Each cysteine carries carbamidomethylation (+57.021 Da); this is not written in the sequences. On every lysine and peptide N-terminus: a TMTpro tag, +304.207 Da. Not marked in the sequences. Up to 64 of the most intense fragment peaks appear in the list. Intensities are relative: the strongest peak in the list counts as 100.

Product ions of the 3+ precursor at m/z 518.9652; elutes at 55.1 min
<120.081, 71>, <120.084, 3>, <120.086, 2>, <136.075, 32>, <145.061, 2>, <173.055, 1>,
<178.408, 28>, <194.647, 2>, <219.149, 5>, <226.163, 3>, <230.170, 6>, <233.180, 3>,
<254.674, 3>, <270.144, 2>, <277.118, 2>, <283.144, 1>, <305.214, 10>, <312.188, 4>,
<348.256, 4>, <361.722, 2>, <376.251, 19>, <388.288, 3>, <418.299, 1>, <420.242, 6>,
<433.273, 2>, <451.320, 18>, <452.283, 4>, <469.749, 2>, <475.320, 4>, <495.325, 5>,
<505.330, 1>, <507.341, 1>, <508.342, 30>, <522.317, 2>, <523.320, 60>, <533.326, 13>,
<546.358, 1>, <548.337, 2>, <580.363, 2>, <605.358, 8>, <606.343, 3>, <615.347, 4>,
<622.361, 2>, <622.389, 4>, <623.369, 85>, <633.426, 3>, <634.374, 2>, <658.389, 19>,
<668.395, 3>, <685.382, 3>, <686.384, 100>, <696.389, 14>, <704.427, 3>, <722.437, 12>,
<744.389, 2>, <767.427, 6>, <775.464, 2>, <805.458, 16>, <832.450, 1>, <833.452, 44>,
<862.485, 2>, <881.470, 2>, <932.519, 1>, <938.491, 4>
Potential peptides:
1. AFYFVN[Deamidated]GK (confidence 0.99)
Mods: deamidation on N6
Formula: C63[13C]14H113N11[15N]4O18
Precursor error: -0.1 ppm
Backbone bonds with an ion: 7 of 7
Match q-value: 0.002
Protein match: LIM domain-containing protein 1 (LIMD1, Q9UGP4)
Stretches of unproven order: none
Fragment annotation:
120.081  imm(F)
136.075  imm(Y)
145.061  int. N[Deamidated]G-CO
173.055  int. N[Deamidated]G
226.163  y1(2+)
254.674  y2(2+)
305.214  tag ion
312.188  y3(2+)
348.256  a1
361.722  y4(2+)
376.251  b1
451.320  y1
495.325  a2
508.342  y2
523.320  b2
605.358  y3-H2O
606.343  y3-NH3
623.369  y3
658.389  a3
686.384  b3
704.427  y4-H2O
722.437  y4
805.458  a4
833.452  b4
932.519  b5

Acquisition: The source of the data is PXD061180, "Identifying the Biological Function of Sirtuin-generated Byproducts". The sample was prepared from Homo sapiens. Sample details: strain: HCT116; material: cell lysate; extract: soluble fraction after 48-58 °C heat gradient; multiplexed treatments: water control, O-acetyl-ADP-ribose, ADP-ribose, nicotinamide, NAD, AMP (1 mM each). The peptides come from proteins digested with trypsin. Instrument and fragmentation method: Orbitrap Fusion Lumos, HCD.